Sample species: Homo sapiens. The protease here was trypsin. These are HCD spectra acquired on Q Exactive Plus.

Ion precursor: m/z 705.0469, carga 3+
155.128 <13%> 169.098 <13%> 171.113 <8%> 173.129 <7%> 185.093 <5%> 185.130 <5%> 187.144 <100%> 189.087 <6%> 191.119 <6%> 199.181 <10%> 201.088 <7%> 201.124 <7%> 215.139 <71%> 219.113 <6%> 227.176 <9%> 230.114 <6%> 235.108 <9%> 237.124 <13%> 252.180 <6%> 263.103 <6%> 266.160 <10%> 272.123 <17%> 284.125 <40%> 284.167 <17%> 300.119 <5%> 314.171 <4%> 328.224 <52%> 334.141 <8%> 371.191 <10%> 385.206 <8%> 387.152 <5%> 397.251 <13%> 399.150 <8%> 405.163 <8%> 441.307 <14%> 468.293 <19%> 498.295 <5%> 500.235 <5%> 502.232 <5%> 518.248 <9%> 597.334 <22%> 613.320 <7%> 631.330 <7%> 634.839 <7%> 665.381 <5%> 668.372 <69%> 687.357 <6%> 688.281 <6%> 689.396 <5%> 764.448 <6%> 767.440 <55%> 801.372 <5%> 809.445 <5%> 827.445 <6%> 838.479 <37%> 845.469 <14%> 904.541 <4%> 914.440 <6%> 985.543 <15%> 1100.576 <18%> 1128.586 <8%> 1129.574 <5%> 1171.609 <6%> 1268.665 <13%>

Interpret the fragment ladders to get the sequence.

At charge 3+, a precursor m/z of 705.0469 gives a neutral mass of 2112.119 Da.

We read the y series from the C-terminus, starting from water plus a proton (19.018):
y1 155.128: +136.110 = K(+8.01)
y2 284.167: +129.039 = E
y3 397.251: +113.084 = L/I
y4 468.293: +71.042 = A
y5 597.334: +129.041 = E
y6 668.372: +71.038 = A
y7 767.440: +99.068 = V
y8 838.479: +71.039 = A
y9 985.543: +147.064 = F
y10 1100.576: +115.033 = D
y11 1171.609: +71.033 = A
y12 1268.665: +97.056 = P
MH+ minus the last y ion: 844.46 = a stretch of undetermined residues

Reading from the N-terminal end, the b series starts at a proton (1.007):
b2 215.139: +214.132 = perhaps L/I + T (order unknown)
b3 328.224: +113.085 = L/I
b4 441.307: +113.083 = L/I
b ion 845.469: +404.162 = a stretch of undetermined residues
b ion 1128.586: +283.117 = perhaps P + W (order unknown)

Partial sequence: [214.132 Da]LL[404.162 Da]PADFAVAEALEK(+8). I and L are not distinguished.

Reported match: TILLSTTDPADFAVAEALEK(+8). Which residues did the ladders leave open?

TI weighs 214.132, for the gap of 214.132.
STTD weighs 404.154, for the gap of 404.162.
Its calculated mass is 2112.108 Da, and the precursor gives 2112.119.

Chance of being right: 99%
Explained peaks: y1 at 155.13, y2 at 284.17, y3 at 397.25, y4 at 468.29, y5 at 597.33, y6 at 668.37, y7 at 767.44, y8 at 838.48, y9 at 985.54, y10 at 1100.58, y11 at 1171.61, y12 at 1268.67, y12(2+) at 634.84, b2 at 215.14, b3 at 328.22, b4 at 441.31, b8 at 845.47, b11 at 1128.59, y2-18 at 266.16, b8-18 at 827.45, a2 at 187.14, int PA at 169.10, int AV at 171.11, int LS-28 at 173.13, int AL at 185.13, int ST at 189.09, int FA-28 at 191.12, int IL-28 at 199.18, int AE at 201.09, int LS at 201.12, int FA at 219.11, int IL at 227.18, int DF-28 at 235.11, int DF at 263.10, int AEA at 272.12, int DPA at 284.13, int EAL at 314.17, int ADF at 334.14, int AVAE at 371.19, int AEAL at 385.21, int DPAD at 399.15, int STTD at 405.16, int PADFA at 502.23